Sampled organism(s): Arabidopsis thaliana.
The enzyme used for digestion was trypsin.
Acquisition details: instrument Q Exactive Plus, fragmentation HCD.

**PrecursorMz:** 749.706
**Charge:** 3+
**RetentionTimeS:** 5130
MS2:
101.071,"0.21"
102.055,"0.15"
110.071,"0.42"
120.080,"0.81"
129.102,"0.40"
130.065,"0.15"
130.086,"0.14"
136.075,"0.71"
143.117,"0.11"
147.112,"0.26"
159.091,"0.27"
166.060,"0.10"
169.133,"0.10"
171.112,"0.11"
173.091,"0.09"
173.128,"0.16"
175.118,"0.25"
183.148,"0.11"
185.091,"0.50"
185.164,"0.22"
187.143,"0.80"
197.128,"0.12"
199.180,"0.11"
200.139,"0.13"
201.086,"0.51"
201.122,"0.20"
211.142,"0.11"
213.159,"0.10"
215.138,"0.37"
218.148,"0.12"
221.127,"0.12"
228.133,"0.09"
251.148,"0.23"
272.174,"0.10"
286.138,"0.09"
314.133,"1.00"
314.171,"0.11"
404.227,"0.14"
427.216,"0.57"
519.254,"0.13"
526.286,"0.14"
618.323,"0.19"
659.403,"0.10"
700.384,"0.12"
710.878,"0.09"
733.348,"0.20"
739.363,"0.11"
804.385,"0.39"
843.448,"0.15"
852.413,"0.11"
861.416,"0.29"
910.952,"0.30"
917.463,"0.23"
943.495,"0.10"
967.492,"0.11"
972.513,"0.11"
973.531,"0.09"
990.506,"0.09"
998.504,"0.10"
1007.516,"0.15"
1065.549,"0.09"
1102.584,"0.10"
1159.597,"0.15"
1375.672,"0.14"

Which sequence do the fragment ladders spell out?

Precursor record: m/z 749.706 | charge 3+ | neutral mass 2246.096 Da.

y ions in order from the C-terminus, measured from water plus a proton (19.018):
y1 147.112: +128.094 = K
y2 218.148: +71.036 = A
y3 404.227: +186.079 = W
y4 519.254: +115.027 = D
y5 618.323: +99.069 = V
y6 733.348: +115.025 = D
y7 804.385: +71.037 = A
y8 917.463: +113.078 = L/I
y(n) 1159.597: +242.134 = possibly E + L/I, or K + N
y(n) 1375.672: +216.075 = possibly C + L/I, or D + T, or E + S
Beyond the last y ion, up to the whole peptide (MH+): 871.43 = residues not identified by this step

b series (read from the N-terminus; start 1.007, a proton):
b2 185.091: +184.084 = possibly P + S
b3 314.133: +129.042 = E
b4 427.216: +113.083 = L/I
b5 526.286: +99.070 = V

Given the precursor mass, the b ion at 526.286 and the y ion at 1375.672 break bonds that are 346.15 apart: residues not identified by this step

That gives <gap 184.084>ELV<gap 346.15><gap 216.075><gap 242.134>LADVDWAK; these steps do not settle the rest. Any L could be I.

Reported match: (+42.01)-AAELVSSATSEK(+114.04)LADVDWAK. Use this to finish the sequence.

(+42.01)-AA accounts for the 184.084 gap (calc. 184.085).
SSAT accounts for the 346.15 gap (calc. 346.149).
SE accounts for the 216.075 gap (calc. 216.075).
K(+114.04) accounts for the 242.134 gap (calc. 242.138).
Total: 2246.107 Da calculated, 2246.096 Da from the precursor.

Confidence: 0.99
Peaks accounted for: 102.055 is E immonium | 129.102 is y1-H2O | 130.086 is y1-NH3 | 147.112 is y1 | 159.091 is W immonium | 173.091 is int. AT | 185.091 is b2 | 185.164 is int. LV-CO | 200.139 is y2-H2O | 201.086 is int. AE | 201.122 is y2-NH3 | 213.159 is int. LV | 218.148 is y2 | 286.138 is a3 | 314.133 is b3 | 314.171 is int. AEL | 404.227 is y3 | 427.216 is b4 | 519.254 is y4 | 526.286 is b5 | 618.323 is y5 | 733.348 is y6 | 804.385 is y7 | 852.413 is y15-H2O++ | 861.416 is y15++ | 910.952 is y16++ | 917.463 is y8 | 967.492 is y17++ | 1159.597 is y9 | 1375.672 is y11